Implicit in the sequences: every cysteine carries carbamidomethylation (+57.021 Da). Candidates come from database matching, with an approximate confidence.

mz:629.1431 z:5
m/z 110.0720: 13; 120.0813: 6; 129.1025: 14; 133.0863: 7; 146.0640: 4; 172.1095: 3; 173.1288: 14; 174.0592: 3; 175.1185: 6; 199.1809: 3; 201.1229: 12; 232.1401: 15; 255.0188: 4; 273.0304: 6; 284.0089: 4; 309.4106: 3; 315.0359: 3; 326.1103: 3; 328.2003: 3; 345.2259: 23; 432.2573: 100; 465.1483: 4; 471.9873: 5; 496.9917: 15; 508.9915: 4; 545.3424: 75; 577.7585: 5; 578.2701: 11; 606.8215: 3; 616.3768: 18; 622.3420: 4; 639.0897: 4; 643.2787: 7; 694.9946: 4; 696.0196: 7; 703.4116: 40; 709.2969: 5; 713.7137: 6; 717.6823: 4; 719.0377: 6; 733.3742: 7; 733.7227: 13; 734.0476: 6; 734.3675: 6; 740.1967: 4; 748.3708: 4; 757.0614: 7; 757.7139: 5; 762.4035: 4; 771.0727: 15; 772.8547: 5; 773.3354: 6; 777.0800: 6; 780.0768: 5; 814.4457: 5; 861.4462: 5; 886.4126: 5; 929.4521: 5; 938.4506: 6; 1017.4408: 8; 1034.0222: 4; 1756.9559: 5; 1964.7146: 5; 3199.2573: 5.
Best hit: [+42.0106]-MEERANLMHMMKLSIKVLLQSALSLGR (confidence 99%)
Molecular formula: C135H237N39O38S4
Calculated monoisotopic mass: 3140.6695 Da
Mass error: +3.1 ppm
Share of listed intensity explained: 64%
From protein: RUN and FYVE domain-containing protein 1 (RUFY1, Q96T51)
Taxon: Homo sapiens
Measured neutral mass: 3140.679 Da
Order not shown by the fragments: E2-N6, M11-K12, L13-I15, K16-L18
Annotated peaks: y1 = 175.1185; y2 = 232.1401; y3 = 345.2259; y4 = 432.2573; y5 = 545.3424; y6 = 616.3768; y7 = 703.4116; b1 = 174.0592; b6 = 773.3354; b7 = 886.4126; b8 = 1017.4408; b9(2+) = 577.7585; b10(2+) = 643.2787; b12(2+) = 772.8547; b15(2+) = 929.4521; b18(3+) = 733.3742; b19(3+) = 771.0727; y3-17 = 328.2003; y8-17 = 814.4457; b17-18(2+) = 1034.0222; a1 = 146.0640; int(LS-28) = 173.1288; int(LS) = 201.1229; immonium H = 110.0720

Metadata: Organism(s): Homo sapiens. Peptides were fragmented with HCD.